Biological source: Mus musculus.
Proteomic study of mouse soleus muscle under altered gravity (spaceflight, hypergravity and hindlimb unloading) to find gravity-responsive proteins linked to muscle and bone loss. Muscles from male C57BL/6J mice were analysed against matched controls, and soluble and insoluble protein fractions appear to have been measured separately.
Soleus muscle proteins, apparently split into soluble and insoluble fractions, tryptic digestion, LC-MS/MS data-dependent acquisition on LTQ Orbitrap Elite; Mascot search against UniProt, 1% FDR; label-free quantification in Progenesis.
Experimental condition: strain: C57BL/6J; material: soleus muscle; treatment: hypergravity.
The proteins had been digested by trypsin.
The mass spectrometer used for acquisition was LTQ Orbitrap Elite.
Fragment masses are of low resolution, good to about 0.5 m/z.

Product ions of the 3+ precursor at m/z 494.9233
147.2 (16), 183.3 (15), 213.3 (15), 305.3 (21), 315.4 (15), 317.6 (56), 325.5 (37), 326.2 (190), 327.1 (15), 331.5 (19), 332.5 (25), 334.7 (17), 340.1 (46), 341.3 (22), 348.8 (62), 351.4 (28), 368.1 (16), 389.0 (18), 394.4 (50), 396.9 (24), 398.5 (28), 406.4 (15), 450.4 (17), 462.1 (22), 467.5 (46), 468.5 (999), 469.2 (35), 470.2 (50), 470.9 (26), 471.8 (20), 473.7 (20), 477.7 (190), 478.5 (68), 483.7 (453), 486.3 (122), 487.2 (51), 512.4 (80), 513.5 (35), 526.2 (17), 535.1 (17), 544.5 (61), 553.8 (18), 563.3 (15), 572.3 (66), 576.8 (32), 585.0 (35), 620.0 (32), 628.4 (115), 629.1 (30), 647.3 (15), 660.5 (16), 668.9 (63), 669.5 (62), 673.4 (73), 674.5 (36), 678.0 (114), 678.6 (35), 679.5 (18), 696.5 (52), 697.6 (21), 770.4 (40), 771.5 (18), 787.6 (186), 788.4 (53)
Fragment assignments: 512.4 is y4 | 696.5 is y6 +IA | 348.8 is y6(2+) | 787.6 is b7 | 394.4 is b7(2+) | 486.3 is b9(2+) +IA | 668.9 is b12(2+) +SDY | 326.2 is b3-18 | 477.7 is b9-18(2+) | 513.5 is y4 iso1 | 697.6 is y6 iso1 | 788.4 is b7 iso1
Rank 1: (cam)-SAKASREIASDYK (prob. 0.70); else SAK(cam)ASREIASDYK (prob. 0.10); else SAKASRE(cam)IASDYK (prob. 0.05); else anything else (prob. 0.15)
Too few site-determining ions to place the modification firmly.
From protein: Nebulin (Neb, A0A571BF58)